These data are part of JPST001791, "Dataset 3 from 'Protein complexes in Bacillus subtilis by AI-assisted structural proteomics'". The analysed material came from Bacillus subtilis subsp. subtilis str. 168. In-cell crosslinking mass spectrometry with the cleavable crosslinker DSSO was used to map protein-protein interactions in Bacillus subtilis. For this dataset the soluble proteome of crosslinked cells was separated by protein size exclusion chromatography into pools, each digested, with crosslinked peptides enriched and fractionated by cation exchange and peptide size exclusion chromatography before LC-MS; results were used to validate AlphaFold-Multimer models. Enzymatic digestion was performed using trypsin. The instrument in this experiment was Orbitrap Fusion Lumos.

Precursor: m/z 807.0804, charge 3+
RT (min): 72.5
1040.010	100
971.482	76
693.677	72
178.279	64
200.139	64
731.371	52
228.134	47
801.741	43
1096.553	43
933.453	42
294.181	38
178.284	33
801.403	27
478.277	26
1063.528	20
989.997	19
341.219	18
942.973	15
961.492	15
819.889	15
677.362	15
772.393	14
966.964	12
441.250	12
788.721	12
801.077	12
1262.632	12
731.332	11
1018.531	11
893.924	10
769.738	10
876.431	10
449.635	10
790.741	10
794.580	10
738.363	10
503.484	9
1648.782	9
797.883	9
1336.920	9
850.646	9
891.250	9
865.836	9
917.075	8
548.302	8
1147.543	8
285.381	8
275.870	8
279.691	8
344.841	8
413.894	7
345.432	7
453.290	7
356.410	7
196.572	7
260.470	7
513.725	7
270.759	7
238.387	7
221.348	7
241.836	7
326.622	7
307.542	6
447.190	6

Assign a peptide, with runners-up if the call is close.
NIIHGSDSLESAEREINIFFK 99%

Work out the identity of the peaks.
ion	m/z
a2	200.139
b2	228.134
y2	294.181
b3	341.219
y3	441.250
b4	478.277
y11(2+)	677.362
y18(3+)	693.677
y19(3+)	731.371
parent-18(3+)	801.077
parent-17(3+)	801.403
parent-17(3+) M+1	801.741
b15(2+)	819.889
b16(2+)	876.431
b17(2+)	933.453
y16(2+)	942.973
y17(2+)	971.482
b18(2+)	989.997
y18(2+)	1040.010
b19(2+)	1063.528
y19(2+)	1096.553